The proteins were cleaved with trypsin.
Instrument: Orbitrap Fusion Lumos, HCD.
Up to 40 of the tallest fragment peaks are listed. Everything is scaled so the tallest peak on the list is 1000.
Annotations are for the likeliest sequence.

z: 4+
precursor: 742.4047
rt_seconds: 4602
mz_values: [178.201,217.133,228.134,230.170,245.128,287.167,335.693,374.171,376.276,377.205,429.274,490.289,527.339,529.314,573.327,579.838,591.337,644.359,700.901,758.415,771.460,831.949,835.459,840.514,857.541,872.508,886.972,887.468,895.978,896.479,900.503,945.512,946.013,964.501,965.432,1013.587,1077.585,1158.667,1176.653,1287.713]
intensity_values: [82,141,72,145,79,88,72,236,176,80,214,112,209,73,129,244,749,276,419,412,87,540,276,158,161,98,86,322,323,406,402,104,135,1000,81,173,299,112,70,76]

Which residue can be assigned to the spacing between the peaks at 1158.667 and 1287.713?
The separation is 129.046, consistent with glutamate (E) at residue mass 129.043.

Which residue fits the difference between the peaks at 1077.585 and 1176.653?
The step is 99.068; valine (V) has residue mass 99.068 and matches it.

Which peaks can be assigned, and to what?
217.133	int. PF-CO
228.134	int. VQ
230.170	tag ion
245.128	int. PF
374.171	int. PFE
376.276	y1
377.205	b1
429.274	y5(2+)
490.289	b2
527.339	b3-CH4SO
529.314	y7(2+)
573.327	b3-H2O
579.838	y8(2+)
591.337	b3
644.359	y9(2+)
700.901	y10(2+)
758.415	y11(2+)
771.460	b5-CH4SO
831.949	y12(2+)
835.459	b5
840.514	y5-NH3
857.541	y5
886.972	y13-H2O(2+)
887.468	y13-NH3(2+)
895.978	y13(2+)
896.479	y13(2+)+i
900.503	b6-CH4SO
945.512	y14(2+)
946.013	y14(2+)+i
964.501	b6
1013.587	b7-CH4SO
1077.585	b7
1158.667	y8
1176.653	b8
1287.713	y9

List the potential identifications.
[TMT6plex]-M[Oxidation]LTPFELVQFDIETAEPLRDK[TMT6plex], probability 0.99